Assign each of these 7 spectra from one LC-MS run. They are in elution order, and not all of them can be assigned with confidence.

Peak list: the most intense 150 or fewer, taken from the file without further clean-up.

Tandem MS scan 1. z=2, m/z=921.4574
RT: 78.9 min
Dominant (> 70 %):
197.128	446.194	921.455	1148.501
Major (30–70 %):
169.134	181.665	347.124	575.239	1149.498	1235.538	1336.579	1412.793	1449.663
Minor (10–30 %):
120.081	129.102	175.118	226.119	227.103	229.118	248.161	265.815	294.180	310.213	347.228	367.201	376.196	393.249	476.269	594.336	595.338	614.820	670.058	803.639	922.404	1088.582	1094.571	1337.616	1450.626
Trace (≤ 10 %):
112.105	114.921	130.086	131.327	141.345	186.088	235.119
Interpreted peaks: 175.118 y1 +R, 376.196 y4 +SGG, 1148.501 y11, 1235.538 y12 +S, 1336.579 y13 +T, 1449.663 y14 +I, 197.128 b2 +PV, 294.180 b3 +P, 393.249 b4 +V, 575.239 y6-NH3, 1088.582 b10-H2O, 169.134 a2, 921.455 p^2+, 227.103 internal-PE, 310.213 internal-PVI, 1149.498 y11 isotope
Plausible peptides:
  PVPVITSPEWSGSESGGR - 0.90
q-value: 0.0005
Protein: Nitrate reductase alpha subunit (narG, P9WJQ3)
Residues whose order the peaks leave open: P1-V2, P8-E14, S15-G17

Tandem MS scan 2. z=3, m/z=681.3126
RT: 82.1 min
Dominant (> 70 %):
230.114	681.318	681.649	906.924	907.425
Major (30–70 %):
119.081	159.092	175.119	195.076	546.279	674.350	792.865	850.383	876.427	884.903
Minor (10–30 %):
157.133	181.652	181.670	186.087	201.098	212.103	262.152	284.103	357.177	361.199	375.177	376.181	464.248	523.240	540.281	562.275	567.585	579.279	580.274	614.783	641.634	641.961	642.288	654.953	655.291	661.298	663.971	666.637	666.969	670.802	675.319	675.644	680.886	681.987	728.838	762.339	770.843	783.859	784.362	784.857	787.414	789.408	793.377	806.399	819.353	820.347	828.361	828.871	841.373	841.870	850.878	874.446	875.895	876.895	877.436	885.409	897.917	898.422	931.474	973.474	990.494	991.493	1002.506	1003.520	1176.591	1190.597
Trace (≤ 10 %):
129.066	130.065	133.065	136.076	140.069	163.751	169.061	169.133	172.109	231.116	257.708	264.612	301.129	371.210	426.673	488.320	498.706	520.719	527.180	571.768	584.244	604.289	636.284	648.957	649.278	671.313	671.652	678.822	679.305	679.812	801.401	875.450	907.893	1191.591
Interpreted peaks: 175.119 y1 +R, 361.199 y2 +W, 546.279 y4 +GQ, 674.350 y5 +Q, 787.414 y6 +L, 874.446 y7 +S, 931.474 y8 +G, 1002.506 y9 +A, 1190.597 y11 +ST, 679.305 y12^2+ +E[Cation:Ca], 728.838 y13^2+ +V, 792.865 y14^2+ +Q, 850.383 y15^2+ +D, 906.924 y16^2+ +I, 230.114 b2 +TQ, 783.859 y14-H2O^2+, 841.373 y15-H2O^2+, 841.870 y15-NH3^2+, 897.917 y16-H2O^2+, 212.103 b2-H2O, 675.319 p-H2O^3+, 675.644 p-NH3^3+, 681.318 p^3+, 129.066 internal-AG, 186.087 internal-QG, 357.177 internal-QID, 159.092 imm W, 231.116 b2 isotope, 679.812 y12^2+ isotope, 681.649 p^3+ isotope, 681.987 p^3+ 2nd isotope, 784.362 y14-H2O^2+ isotope, 784.857 y14-H2O^2+ 2nd isotope, 850.878 y15^2+ isotope, 875.450 y7 isotope, 898.422 y16-H2O^2+ isotope, 907.425 y16^2+ isotope, 1191.591 y11 isotope
Plausible peptides:
  TQIDQVESTAGSLQGQWR, carrying a calcium ion in place of two protons (+37.947 Da) at an undetermined site - 0.90
Protein: ESAT-6-like protein EsxB (esxB, P9WNK5)

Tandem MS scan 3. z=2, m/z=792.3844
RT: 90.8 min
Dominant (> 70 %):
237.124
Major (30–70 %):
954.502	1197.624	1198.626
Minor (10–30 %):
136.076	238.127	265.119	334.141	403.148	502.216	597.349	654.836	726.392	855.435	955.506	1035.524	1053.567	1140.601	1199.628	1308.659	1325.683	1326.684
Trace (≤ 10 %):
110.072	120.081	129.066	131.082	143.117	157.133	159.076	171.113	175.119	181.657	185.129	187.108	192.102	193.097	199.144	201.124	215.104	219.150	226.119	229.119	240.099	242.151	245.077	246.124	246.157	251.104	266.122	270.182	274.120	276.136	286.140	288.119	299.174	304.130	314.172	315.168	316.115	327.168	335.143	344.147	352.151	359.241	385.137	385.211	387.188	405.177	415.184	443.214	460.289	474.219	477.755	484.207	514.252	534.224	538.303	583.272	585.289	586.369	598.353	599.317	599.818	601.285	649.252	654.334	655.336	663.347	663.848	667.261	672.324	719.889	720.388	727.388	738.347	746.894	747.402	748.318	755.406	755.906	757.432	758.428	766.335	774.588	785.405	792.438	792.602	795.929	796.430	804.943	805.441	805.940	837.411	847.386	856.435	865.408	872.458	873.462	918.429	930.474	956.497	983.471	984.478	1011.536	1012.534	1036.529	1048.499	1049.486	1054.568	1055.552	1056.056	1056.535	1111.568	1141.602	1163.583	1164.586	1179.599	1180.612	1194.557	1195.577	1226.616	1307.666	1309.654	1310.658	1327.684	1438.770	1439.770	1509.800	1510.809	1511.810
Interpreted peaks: 175.119 y1 +R, 586.369 y5, 757.432 y7 +GN, 872.458 y8 +N[Deamidated], 1035.524 y9 +Y, 1163.583 y10 +Q, 274.120 b2 +SW, 855.435 y8-NH3, 246.124 a2, 120.081 imm F, 136.076 imm Y, 758.428 y7 isotope, 856.435 y8-NH3 isotope, 873.462 y8 isotope, 1036.529 y9 isotope, 1164.586 y10 isotope
Plausible peptides:
  SWFQYN[Deamidated]GNGQIIR - 0.80
  something unlisted - 0.20

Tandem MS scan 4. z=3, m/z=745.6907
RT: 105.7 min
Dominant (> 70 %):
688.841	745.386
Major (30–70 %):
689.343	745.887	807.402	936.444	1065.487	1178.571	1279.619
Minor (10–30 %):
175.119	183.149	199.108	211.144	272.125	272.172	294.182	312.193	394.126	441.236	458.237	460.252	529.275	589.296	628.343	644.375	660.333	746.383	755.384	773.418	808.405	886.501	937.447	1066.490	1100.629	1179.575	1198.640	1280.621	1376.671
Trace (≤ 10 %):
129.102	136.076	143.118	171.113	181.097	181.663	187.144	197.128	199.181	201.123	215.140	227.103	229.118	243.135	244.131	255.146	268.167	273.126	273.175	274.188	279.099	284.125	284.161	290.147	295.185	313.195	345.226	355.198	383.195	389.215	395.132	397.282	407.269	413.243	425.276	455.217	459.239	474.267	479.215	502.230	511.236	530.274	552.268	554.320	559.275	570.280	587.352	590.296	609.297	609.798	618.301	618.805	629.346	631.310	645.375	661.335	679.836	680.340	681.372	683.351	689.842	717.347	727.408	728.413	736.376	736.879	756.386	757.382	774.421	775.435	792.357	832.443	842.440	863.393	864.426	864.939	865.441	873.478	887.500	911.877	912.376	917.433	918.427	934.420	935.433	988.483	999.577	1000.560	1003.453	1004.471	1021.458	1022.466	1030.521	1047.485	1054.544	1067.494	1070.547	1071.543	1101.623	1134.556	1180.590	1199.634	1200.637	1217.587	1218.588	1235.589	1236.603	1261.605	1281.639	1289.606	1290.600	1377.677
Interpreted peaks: 175.119 y1 +R, 274.188 y2 +V, 873.478 y6, 1198.640 y9 +PLD, 864.426 y14^2+, 279.099 b2 +YD, 394.126 b3 +D, 807.402 y13-NH3^2+, 136.076 imm Y, 395.132 b3 isotope, 1199.634 y9 isotope, 1200.637 y9 2nd isotope
Plausible peptides:
  YDDIPADVM[Oxidation]PLDWYLHVR isolated at M+1 - 0.55
  something unlisted - 0.45

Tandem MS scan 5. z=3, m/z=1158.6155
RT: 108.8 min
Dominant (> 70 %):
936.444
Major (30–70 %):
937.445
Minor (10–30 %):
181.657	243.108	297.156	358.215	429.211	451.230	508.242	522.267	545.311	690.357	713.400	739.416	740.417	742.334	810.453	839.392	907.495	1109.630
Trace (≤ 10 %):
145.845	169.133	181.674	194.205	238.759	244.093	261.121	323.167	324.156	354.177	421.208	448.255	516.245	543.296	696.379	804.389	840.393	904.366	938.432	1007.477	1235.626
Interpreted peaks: 261.121 y3 +QGG, 429.211 y5 +PA, 516.245 y6 +S, 742.334 y8 +PE, 839.392 y9 +P, 936.444 y10 +P, 1007.477 y11 +A, 1109.630 b10, 243.108 y3-H2O, 244.093 y3-NH3, 297.156 internal-PAQ, 324.156 internal-PPE, 354.177 internal-GPAQ, 358.215 internal-PFI, 421.208 internal-PPPE, 448.255 internal-PPGPV, 451.230 internal-PGPAQ, 508.242 internal-PPPES, 522.267 internal-PGPAQA, 543.296 internal-PPPPPG, 545.311 internal-PPPGPV, 713.400 internal-PFILNQ, 840.393 y9 isotope, 937.445 y10 isotope
Plausible peptides:
  SLPVPFILNQPPPPPGPVPAPGPAQAPPPESPAQGG isolated at M+1 - 0.60
  something unlisted - 0.40

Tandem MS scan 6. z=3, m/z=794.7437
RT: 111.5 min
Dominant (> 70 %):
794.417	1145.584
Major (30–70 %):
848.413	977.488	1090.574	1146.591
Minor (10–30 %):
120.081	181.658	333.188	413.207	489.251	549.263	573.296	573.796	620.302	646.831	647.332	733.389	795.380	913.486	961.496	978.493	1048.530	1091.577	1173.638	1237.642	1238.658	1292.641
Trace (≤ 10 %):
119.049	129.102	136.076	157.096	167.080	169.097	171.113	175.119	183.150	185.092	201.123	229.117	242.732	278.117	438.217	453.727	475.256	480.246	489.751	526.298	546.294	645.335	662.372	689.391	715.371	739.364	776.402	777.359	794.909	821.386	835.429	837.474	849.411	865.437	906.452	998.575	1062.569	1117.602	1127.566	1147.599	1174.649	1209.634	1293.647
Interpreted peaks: 175.119 y1 +R, 333.188 y3 +SA, 549.263 y5 +TD, 620.302 y6 +A, 733.389 y7 +L, 848.413 y8 +D, 961.496 y9 +L, 1048.530 y10 +S, 1145.584 y11 +P, 573.296 y11^2+, 1292.641 y12 +F, 646.831 y12^2+, 645.335 b5, 906.452 b7 +W[Trp->Kynurenin]A, 453.727 b7^2+, 977.488 b8 +A, 489.251 b8^2+, 1090.574 b9 +I, 1237.642 b10 +F, 715.371 y7-H2O, 1127.566 y11-H2O, 913.486 b8-CH4SO, 480.246 b8-H2O^2+, 1173.638 b10-CH4SO, 157.096 internal-PS-CO, 167.080 internal-PS-H2O, 185.092 internal-PS, 201.123 internal-SL, 229.117 internal-LD, 413.207 internal-PSLD, 120.081 imm F, 489.751 b8^2+ isotope, 573.796 y11^2+ isotope, 647.332 y12^2+ isotope, 849.411 y8 isotope, 978.493 b8 isotope, 1091.577 b9 isotope, 1146.591 y11 isotope, 1147.599 y11 2nd isotope, 1174.649 b10-CH4SO isotope, 1293.647 y12 isotope
Plausible peptides:
  LRDM[Oxidation]LW[Trp->Kynurenin]AAIFPSLDLATDSAR - 0.90
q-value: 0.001
Protein: Probable transcriptional regulatory protein (Probably AsnC-family) (Rv3050c, I6XG13)
Residues whose order the peaks leave open: L1-L5, W6-A7, T17-D18, S19-A20

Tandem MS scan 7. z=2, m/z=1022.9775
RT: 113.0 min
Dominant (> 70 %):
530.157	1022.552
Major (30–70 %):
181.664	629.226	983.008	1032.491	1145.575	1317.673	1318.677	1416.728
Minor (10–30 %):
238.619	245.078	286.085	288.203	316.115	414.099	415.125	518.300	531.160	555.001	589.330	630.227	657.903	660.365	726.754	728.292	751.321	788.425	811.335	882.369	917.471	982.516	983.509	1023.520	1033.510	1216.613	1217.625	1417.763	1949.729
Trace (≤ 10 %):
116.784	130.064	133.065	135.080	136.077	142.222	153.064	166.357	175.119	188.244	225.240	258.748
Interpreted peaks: 175.119 y1 +R, 288.203 y2 +L, 518.300 y4 +TE, 589.330 y5 +A, 660.365 y6 +A, 788.425 y8 +GA, 917.471 y9 +E, 1032.491 y10 +D, 1145.575 y11 +L, 1216.613 y12 +A, 1317.673 y13 +T, 1416.728 y14 +V, 286.085 b3 +C[Pyro-carbamidomethyl]AA, 415.125 b4 +E, 530.157 b5 +D, 629.226 b6 +V, 728.292 b7 +V, 811.335 b8-H2O, 882.369 b9-H2O, 245.078 internal-ED, 316.115 internal-AED, 531.160 b5 isotope, 630.227 b6 isotope, 1217.625 y12 isotope, 1318.677 y13 isotope
Plausible peptides:
  C[Pyro-carbamidomethyl]AAEDVVTALDEGAAATELR - 0.70
  something unlisted - 0.30

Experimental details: Sample species: Mycobacterium tuberculosis H37Rv. Digestion of the proteins employed trypsin. Spectrometer: Orbitrap Eclipse.